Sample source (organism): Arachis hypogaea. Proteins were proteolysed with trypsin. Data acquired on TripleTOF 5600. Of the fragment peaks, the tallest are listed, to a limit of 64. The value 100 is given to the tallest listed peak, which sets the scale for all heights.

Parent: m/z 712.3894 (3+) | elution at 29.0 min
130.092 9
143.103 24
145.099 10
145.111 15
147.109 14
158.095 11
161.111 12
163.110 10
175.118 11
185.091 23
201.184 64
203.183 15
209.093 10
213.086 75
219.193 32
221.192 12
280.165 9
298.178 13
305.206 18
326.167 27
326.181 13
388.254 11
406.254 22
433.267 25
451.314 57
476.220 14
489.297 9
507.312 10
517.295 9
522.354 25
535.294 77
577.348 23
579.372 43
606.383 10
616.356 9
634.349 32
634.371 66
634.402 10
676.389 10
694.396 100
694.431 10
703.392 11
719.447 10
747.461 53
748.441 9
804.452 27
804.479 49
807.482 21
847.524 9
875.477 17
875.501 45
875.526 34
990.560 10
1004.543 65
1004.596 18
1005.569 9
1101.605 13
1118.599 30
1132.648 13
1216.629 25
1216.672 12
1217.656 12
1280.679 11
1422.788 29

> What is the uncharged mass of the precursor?
With 1.00728 as the proton mass, (m/z − 1.00728) × 3 = 2134.146 Da.

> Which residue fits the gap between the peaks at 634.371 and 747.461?
Between the peaks lies a gap of 113.090, matching leucine or isoleucine (L/I), for which the residue mass is 113.084.

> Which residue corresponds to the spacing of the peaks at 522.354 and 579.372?
A gap of 57.018 fits glycine (G), residue mass 57.021.

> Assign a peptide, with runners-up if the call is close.
[iTRAQ8plex]-TEVLGAEPDLLNGAK[iTRAQ8plex] (99%)

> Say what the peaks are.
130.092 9 none
143.103 24 none
145.099 10 none
145.111 15 none
147.109 14 none
158.095 11 none
161.111 12 none
163.110 10 none
175.118 11 none
185.091 23 none
201.184 64 none
203.183 15 none
209.093 10 none
213.086 75 none
219.193 32 none
221.192 12 none
280.165 9 none
298.178 13 none
305.206 18 none
326.167 27 none
326.181 13 none
388.254 11 none
406.254 22 b(1)
433.267 25 none
451.314 57 y(1)
476.220 14 none
489.297 9 none
507.312 10 a(2)
517.295 9 b(2)-H2O
522.354 25 y(2)
535.294 77 b(2)
577.348 23 none
579.372 43 y(3)
606.383 10 a(3)
616.356 9 b(3)-H2O
634.349 32 none
634.371 66 b(3)
634.402 10 none
676.389 10 y(4)-NH3
694.396 100 none
694.431 10 none
703.392 11 none
719.447 10 none
747.461 53 b(4)
748.441 9 none
804.452 27 none
804.479 49 b(5)
807.482 21 none
847.524 9 none
875.477 17 none
875.501 45 none
875.526 34 b(6)
990.560 10 none
1004.543 65 b(7)
1004.596 18 none
1005.569 9 none
1101.605 13 b(8)
1118.599 30 none
1132.648 13 none
1216.629 25 b(9)
1216.672 12 none
1217.656 12 none
1280.679 11 none
1422.788 29 none

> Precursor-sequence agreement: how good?
Theoretical m/z 712.4104; mass error -29.5 ppm.

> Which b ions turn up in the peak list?
b1, b2, b3, b4, b5, b6, b7, b8 and b9.

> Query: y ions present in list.
y1, y2 and y3.